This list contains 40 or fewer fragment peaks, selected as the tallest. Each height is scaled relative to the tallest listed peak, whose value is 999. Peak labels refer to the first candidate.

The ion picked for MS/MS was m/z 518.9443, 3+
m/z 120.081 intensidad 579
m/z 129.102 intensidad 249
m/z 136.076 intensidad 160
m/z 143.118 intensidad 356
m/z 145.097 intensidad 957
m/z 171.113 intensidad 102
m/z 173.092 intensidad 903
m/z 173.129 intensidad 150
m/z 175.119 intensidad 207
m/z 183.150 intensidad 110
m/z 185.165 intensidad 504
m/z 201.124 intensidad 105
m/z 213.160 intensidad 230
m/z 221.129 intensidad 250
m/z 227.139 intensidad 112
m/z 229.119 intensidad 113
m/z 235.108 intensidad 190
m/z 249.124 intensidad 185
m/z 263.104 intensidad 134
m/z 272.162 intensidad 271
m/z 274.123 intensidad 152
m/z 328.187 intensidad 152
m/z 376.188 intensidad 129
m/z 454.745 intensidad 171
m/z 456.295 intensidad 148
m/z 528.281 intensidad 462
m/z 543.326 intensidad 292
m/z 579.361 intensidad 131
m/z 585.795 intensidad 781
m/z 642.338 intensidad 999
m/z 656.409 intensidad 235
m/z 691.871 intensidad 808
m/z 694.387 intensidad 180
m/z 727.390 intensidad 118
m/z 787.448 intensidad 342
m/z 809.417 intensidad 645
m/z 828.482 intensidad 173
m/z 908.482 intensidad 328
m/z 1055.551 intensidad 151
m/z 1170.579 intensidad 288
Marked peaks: 120.08 F immonium, 136.08 Y immonium, 143.12 AV-28 internal, 145.10 a2, 171.11 AV internal, 173.09 b2, 175.12 y1, 185.17 VL-28 internal, 201.12 LD-28 internal, 213.16 VL internal, 229.12 LD internal, 235.11 DF-28 internal, 263.10 DF internal, 272.16 b3, 328.19 VLD internal, 376.19 LDF internal, 454.75 y7^2+, 528.28 y8^2+, 579.36 y4, 585.80 y9^2+, 642.34 y10^2+, 691.87 y11^2+, 694.39 y5, 727.39 y12^2+, 809.42 y6, 908.48 y7, 1055.55 y8, 1170.58 y9
Hits:
* TAVLDFVDDYLKR	very high
Elemental formula: C71H111N17O22
Calculated monoisotopic mass: 1553.8090 Da
Backbone bonds with an ion: 10 of 12
Protein match: Syntaxin-18 (Stx18, Q8VDS8)
Position in protein: 132-144
Organism: Mus musculus
Precursor neutral mass: 1553.811 Da

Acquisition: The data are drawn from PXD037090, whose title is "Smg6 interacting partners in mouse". The sample was obtained from Mus musculus. Experimental condition: material: chromatoid body from testis; genotype: Smg6 germ-cell conditional knockout (Ngn3-Cre); extract: DDX4 immunoprecipitation (chromatoid body isolation). The digestion used trypsin. Instrument used: LTQ Orbitrap Elite. Fragmentation used: HCD.